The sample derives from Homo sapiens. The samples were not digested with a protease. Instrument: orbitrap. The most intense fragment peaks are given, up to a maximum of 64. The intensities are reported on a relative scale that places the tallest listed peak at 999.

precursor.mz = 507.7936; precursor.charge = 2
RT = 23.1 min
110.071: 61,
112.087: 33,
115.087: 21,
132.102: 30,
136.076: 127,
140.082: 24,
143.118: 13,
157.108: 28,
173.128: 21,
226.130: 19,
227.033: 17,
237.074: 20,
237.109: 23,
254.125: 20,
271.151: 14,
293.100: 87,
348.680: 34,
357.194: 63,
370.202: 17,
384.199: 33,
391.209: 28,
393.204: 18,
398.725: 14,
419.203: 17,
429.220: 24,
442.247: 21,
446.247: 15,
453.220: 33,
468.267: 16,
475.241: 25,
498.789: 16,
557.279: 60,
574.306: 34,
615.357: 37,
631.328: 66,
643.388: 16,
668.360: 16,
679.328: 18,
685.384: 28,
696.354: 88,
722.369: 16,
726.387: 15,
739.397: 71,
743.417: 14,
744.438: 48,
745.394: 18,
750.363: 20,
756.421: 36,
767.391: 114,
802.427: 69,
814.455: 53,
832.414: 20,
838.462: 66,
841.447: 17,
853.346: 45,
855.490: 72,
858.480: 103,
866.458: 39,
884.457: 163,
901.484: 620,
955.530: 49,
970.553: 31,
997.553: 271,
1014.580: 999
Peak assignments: 132.102 = y(1) +L, 643.388 = y(6), 744.438 = y(7) +T, 858.480 = y(8) +N, 271.151 = b(2) +RN, 429.220 = b(4) +TG, 557.279 = b(5) +Q, 357.194 = b(6)(2+) +R, 442.247 = b(8)(2+) +AV, 841.447 = y(8)-17, 254.125 = b(2)-17, 696.354 = b(6)-17, 348.680 = b(6)-17(2+), 767.391 = b(7)-17, 384.199 = b(7)-17(2+), 866.458 = b(8)-17, 498.789 = precursor-18(2+), 1014.580 = precursor, 112.087 = immonium R-17
Plausible peptides:
#1 RNTGQRAVL (99%)
Chemical formula: C41H75N17O13
Calculated monoisotopic mass: 1013.5730 Da
Precursor mass error: -0.4 ppm
Explained intensity: 42%
Bonds covered: 7 of 8